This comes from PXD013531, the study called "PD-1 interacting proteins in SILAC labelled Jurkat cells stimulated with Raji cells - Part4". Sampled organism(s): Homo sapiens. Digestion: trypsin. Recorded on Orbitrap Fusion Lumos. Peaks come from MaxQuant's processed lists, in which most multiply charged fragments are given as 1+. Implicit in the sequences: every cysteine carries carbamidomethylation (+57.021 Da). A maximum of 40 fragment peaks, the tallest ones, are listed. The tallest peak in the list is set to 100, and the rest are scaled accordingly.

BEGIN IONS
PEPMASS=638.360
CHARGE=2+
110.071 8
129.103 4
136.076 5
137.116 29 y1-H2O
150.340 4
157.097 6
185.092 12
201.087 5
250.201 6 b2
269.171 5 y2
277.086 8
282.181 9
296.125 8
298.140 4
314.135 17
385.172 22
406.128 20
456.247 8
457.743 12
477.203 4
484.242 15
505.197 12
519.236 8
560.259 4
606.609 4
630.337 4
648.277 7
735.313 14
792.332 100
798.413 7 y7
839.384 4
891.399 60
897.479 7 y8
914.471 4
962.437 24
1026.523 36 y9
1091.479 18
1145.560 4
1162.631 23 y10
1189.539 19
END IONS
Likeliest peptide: IK(+8)EVTEEVANK(+8) - 85%
Modified residues: a heavy SILAC label on K2 and a heavy SILAC label on K11; Calculated mass: 1274.7053 Da; Bonds covered: 5 of 10; Organism: Homo sapiens; Neutral mass: 1274.705 Da